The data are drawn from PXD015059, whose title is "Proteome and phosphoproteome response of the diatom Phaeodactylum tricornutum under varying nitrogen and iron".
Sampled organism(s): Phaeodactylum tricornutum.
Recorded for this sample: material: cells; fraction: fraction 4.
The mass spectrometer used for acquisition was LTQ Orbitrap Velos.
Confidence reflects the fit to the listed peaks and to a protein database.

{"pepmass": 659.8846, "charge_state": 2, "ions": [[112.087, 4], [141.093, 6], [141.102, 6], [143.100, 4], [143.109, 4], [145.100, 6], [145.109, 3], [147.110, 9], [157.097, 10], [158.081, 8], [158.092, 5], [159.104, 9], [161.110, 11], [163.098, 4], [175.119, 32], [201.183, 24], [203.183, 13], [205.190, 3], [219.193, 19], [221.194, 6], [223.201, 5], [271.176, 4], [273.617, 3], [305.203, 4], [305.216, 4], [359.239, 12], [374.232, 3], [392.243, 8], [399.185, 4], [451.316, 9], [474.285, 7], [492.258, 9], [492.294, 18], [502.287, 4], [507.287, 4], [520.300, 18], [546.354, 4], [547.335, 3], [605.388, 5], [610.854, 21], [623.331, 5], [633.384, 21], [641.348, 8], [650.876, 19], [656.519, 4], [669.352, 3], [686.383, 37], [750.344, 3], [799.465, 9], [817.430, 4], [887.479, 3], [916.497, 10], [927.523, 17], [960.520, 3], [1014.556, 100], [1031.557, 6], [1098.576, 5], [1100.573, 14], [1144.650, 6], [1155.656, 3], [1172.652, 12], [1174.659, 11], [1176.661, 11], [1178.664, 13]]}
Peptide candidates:
1. (itraq8)-SQLPTEALR, confident, 99%
Formula: C50[13C]7H99N16[15N]O18
Monoisotopic mass: 1317.7559 Da
Matched intensity: 33%
Assigned peaks: 686.383 is y6; 175.119 is y1; 633.384 is b3; 650.876 is prec-H2O²⁺; 520.300 is b2; 927.523 is y8; 359.239 is y3; 799.465 is y7; 392.243 is b1; 1031.557 is b7; 1144.650 is b8; 158.092 is y1-NH3; 605.388 is a3; 502.287 is b2-H2O; 399.185 is internal PTEA; 305.216 is intact tag; 271.176 is y2-NH3; 112.087 is imm(R-NH3); 669.352 is y6-NH3; 960.520 is b6